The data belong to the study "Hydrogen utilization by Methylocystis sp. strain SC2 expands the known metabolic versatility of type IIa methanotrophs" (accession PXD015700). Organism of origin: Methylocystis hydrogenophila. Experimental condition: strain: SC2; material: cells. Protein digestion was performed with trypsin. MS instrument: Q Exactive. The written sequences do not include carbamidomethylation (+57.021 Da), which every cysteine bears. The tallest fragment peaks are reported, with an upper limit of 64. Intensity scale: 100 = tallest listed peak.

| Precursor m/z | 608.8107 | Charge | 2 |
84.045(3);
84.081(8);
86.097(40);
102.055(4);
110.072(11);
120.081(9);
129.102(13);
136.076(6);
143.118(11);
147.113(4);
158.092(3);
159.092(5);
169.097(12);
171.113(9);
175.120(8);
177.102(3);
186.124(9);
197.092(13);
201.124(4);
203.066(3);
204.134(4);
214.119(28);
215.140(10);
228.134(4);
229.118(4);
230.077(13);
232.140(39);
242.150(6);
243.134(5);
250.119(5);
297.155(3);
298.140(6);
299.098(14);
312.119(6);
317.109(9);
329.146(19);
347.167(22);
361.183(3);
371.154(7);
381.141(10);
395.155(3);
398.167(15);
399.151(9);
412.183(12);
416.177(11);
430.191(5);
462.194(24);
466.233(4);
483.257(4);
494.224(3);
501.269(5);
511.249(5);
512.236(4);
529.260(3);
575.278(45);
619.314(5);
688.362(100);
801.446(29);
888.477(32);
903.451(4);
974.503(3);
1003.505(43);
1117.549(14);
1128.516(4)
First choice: VNDSILIDDGR
Confidence: confident
Mods: none; Calculated mass: 1215.6095 Da; Share of listed intensity explained: 74%; From protein: Pyruvate kinase (pyk, A0A3G8M4A2); Protein positions: 120-130; Precursor neutral mass: 1215.607 Da; Residues the ladder does not order: none
Fragment assignments:
175.120: y1
232.140: y2
347.167: y3
462.194: y4
575.278: y5
688.362: y6
801.446: y7
888.477: y8
1003.505: y9
1117.549: y10
214.119: b2
329.146: b3
416.177: b4
529.260: b5
158.092: y1-NH3
197.092: b2-NH3
312.119: b3-NH3
398.167: b4-H2O
399.151: b4-NH3
511.249: b5-H2O
512.236: b5-NH3
186.124: a2
501.269: a5
201.124: SI internal
203.066: DS internal
229.118: ID internal
230.077: ND internal
299.098: NDS-H2O internal
317.109: NDS internal
430.191: NDSI internal
86.097: Imm-L/I